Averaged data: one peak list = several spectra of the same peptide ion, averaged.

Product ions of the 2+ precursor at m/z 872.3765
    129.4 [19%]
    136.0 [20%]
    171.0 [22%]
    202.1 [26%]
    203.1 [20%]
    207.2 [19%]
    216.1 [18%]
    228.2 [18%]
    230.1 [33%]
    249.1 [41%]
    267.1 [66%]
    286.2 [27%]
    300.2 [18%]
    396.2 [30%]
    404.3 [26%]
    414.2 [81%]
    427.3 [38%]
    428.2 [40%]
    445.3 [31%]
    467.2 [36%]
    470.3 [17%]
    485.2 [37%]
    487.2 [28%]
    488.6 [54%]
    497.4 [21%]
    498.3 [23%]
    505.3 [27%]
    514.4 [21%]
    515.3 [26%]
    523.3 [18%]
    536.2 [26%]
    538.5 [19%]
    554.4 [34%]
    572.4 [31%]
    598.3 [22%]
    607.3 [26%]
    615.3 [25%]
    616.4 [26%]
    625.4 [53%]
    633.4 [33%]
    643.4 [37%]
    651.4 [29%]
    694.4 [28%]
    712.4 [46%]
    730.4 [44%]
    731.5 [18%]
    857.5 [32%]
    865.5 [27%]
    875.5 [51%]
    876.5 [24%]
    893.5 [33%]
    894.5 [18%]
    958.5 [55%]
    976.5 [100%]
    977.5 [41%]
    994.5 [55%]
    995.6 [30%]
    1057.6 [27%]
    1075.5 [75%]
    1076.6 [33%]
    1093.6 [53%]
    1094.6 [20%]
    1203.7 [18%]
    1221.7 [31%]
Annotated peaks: 207.2: y2 | 249.1: b2-H2O | 267.1: b2 | 396.2: b3-H2O | 414.2: b3 | 467.2: b4-H2O | 485.2: b4 | 505.3: y5-H2O | 523.3: y5 | 572.4: b5 | 615.3: a6 | 625.4: b6-H2O | 643.4: b6 | 651.4: y6 | 712.4: b7-H2O | 730.4: b7 | 731.5: b7 isotope | 865.5: a8 | 893.5: b8 | 894.5: b8 isotope | 976.5: b9-H2O | 977.5: b9-H2O isotope | 994.5: b9 | 995.6: b9 isotope | 1075.5: b10-H2O | 1076.6: b10-H2O isotope | 1093.6: b10 | 1094.6: b10 isotope | 1203.7: b11-H2O | 1221.7: b11
Interpretation: EHFASASYTVQSNDST (very strong, 99%)
Modifications: none; Elemental formula: C73H106N20O30; Monoisotopic mass: 1742.7384 Da; Intensity explained: 55%; Residues the ladder does not order: E1-H2, S12-D14, S15-T16

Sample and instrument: The sample originates from Zea mays. Fragmentation was carried out by HCD. Low-resolution MS/MS; allow 0.5 m/z on fragment masses.